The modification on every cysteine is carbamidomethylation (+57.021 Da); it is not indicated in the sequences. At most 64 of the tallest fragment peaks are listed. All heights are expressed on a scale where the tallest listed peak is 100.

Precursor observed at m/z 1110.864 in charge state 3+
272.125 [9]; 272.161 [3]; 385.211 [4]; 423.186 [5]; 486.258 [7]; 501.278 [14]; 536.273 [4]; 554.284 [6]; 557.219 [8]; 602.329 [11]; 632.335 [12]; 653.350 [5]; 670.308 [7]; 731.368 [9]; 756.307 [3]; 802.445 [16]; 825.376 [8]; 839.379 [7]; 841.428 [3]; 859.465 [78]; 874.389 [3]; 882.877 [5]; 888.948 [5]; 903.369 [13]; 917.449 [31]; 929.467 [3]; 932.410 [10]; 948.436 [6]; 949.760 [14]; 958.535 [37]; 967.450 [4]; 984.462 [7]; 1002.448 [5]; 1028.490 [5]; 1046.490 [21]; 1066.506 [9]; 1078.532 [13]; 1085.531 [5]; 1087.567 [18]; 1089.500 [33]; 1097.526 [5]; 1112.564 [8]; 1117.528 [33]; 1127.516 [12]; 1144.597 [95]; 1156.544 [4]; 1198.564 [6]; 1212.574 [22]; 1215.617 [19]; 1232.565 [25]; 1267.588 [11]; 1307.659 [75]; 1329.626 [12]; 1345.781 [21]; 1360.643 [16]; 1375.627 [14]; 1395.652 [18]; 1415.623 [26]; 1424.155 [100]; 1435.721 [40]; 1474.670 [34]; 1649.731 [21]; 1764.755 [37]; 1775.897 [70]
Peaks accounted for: [(632.34, "y5"), (802.45, "y7"), (859.47, "y8"), (958.54, "y9"), (1087.57, "y10"), (1144.60, "y11"), (1307.66, "y12"), (1435.72, "y13"), (1775.90, "y17"), (554.28, "b5"), (653.35, "b6"), (423.19, "b4-H2O"), (536.27, "b5-H2O")]
Candidate sequences:
* EVDPLVFNM[+15.9949]LHEDPGSVQYGEVGGLSEQIR - highly likely
Monoisotopic mass: 3329.5874 Da
Share of listed intensity explained: 39%
Bond coverage: 11 of 29
Source protein: 26S proteasome regulatory ATPase subunit,putative (BN1205_068990, B9PN40)
Protein positions: 124-153
Precursor neutral mass: 3329.570 Da
Order not shown by the fragments: E1-L5, F7-D13, P14-V17, G24-L25, S26-R30

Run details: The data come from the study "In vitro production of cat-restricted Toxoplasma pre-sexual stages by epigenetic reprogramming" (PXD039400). Species in the dataset: Homo sapiens and Toxoplasma gondii RH. Recorded for this sample: strain: RH AP2XII-1 mAID / AP2XI-2 mAID; material: infected human foreskin fibroblast cells; genotype: AP2XII-1 and AP2XI-2 conditional double knockdown (auxin-inducible degron); treatment: indole-3-acetic acid (AP2 depletion); time: 48 h; medium: DMEM with 10% fetal bovine serum. Cleaved with trypsin. Which instrument? Q Exactive HF.